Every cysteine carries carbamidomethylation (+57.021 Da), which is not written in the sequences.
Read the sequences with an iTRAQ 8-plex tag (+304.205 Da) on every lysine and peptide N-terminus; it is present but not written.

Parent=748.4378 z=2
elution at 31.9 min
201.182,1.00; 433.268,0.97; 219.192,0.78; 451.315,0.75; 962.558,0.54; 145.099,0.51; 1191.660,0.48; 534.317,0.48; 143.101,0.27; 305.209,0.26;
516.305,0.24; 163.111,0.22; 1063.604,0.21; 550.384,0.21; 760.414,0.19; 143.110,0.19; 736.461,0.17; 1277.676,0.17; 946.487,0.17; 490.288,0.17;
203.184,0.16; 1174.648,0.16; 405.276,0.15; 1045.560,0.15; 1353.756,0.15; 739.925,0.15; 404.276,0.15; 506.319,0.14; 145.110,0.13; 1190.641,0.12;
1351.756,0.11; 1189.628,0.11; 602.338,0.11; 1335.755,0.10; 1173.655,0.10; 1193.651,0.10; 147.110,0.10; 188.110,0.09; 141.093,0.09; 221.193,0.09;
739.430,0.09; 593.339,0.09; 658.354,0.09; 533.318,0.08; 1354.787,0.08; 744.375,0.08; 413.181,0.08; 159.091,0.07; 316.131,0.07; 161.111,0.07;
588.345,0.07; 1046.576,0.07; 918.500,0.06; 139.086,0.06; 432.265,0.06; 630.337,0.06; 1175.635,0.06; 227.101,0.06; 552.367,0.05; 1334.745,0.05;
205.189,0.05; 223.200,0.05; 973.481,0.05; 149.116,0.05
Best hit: QTPEWVK
Match confidence: good
Molecular formula: C55[13C]14H110N16[15N]2O18
Precursor mass error: -3.0 ppm
Share of listed intensity explained: 43%
Peak labels: 159.091 (imm. W); 305.209 (whole tag); 405.276 (a1); 413.181 (internal PEW); 433.268 (b1); 451.315 (y1); 506.319 (a2); 516.305 (b2-H2O); 534.317 (b2); 550.384 (y2); 736.461 (y3); 739.430 (p-H2O++); 739.925 (p-NH3++); 760.414 (b4); 918.500 (a5); 946.487 (b5); 962.558 (y5); 1045.560 (b6); 1046.576 (y6-NH3); 1063.604 (y6)

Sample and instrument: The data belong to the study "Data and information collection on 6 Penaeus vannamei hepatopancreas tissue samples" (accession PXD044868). Species of origin: Penaeus vannamei. Experimental condition: material: hepatopancreas; treatment: white spot syndrome virus infection; time: 12 h post infection. Enzyme: trypsin. Tandem mass spectra were obtained on Q Exactive HF.